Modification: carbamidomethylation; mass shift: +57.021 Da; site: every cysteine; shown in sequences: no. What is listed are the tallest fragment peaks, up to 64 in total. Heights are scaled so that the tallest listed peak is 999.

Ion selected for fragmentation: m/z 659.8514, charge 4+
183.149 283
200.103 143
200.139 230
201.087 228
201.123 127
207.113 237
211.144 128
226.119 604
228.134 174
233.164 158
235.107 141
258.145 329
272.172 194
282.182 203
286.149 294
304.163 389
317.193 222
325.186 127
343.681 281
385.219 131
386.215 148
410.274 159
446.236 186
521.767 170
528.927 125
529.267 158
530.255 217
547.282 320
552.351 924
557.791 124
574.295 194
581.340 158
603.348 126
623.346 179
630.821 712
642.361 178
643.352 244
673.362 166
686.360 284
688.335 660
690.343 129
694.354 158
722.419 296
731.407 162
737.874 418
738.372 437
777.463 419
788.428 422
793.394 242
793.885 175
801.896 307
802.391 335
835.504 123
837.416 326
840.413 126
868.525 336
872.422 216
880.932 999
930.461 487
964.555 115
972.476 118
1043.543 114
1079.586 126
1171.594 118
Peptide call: AAKPALPQVSAQVDFAALGDRPEER
Conf.: high, 99%
Modified residues: none
Molecular formula: C115H186N34O37
Precursor mass error: +1.8 ppm
Protein: Dihydrolipoyllysine-residue succinyltransferase component of 2-oxoglutarate dehydrogenase complex (sucB, Q1LLP8)
Position in protein: 168-192
Stretches of unproven order: A1-L6, P7-Q8, F15-A16, A17-D20, P22-E23, E24-R25
Matched peaks: 880.93 is y(16)²⁺, 552.35 is b(6), 630.82 is y(11)²⁺, 688.34 is y(12)²⁺, 226.12 is PQ internal, 930.46 is y(17)²⁺, 738.37 is y(13)²⁺ M+1, 777.46 is b(8), 737.87 is y(13)²⁺, 304.16 is y(2), 802.39 is y(14)²⁺ M+1, 258.15 is VSA internal, 837.42 is y(15)²⁺, 801.90 is y(14)²⁺, 286.15 is y(2)-H2O, 686.36 is y(5), 183.15 is LP-CO internal, 343.68 is y(5)²⁺, 793.39 is y(14)-NH3²⁺, 200.14 is AK internal, 530.26 is y(4), 872.42 is y(16)-NH3²⁺, 282.18 is PAL internal, 228.13 is QV internal, 521.77 is y(9)²⁺, 410.27 is KPAL internal, 200.10 is AQ internal, 211.14 is LP internal, 325.19 is PQV internal

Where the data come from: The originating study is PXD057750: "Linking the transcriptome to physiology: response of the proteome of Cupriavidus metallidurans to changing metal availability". Derived from Cupriavidus metallidurans CH34. The sample: medium: Tris-buffered mineral salt medium with sodium gluconate. Peptides were produced with trypsin as the protease. Instrument: Orbitrap Exploris 480 (fragmentation by HCD).